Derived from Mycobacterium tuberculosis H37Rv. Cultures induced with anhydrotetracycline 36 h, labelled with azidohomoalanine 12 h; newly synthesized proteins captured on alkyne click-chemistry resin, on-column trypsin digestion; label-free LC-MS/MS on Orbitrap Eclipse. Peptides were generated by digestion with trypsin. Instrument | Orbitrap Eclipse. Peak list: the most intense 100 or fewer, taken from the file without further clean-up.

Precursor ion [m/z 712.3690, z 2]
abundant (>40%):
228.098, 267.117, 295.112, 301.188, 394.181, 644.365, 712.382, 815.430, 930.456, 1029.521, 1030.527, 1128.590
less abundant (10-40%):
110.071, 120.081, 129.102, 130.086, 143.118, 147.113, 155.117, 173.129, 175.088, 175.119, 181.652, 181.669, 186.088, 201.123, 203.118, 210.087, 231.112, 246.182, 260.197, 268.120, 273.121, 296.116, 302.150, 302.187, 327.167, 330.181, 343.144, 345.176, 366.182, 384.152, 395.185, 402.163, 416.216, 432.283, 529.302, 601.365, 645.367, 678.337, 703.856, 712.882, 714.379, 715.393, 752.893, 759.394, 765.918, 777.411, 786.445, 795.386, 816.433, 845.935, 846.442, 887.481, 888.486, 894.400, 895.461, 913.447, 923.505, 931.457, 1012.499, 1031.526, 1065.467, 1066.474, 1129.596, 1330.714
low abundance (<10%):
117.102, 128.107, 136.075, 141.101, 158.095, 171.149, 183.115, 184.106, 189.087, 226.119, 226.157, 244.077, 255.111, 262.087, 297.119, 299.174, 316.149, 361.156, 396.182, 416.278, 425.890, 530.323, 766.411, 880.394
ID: ANSEVHGQAGGGLVK 99%
Molecular formula: C59H98N20O21
Share of listed intensity explained: 26%
Bond coverage: 11 of 14
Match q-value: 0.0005
Observed mass: 1422.723 Da
Termini: one end was not made by the enzyme
Stretches of unproven order: A1-N2, G7-Q8
Annotation: 110.071 Imm-H, 129.102 y1-H2O, 130.086 y1-NH3, 147.113 y1, 158.095 a2, 186.088 b2, 246.182 y2, 255.111 b3-H2O, 273.121 b3, 301.188 y7^2+, 316.149 int(SEV), 384.152 b4-H2O, 394.181 int(HGQA), 395.185 int(HGQA) iso1, 402.163 b4, 416.278 y4, 530.323 y6, 601.365 y7, 703.856 parent-NH3^2+, 786.445 y9, 894.400 b9, 923.505 y10, 1065.467 b12, 1066.474 b12 iso1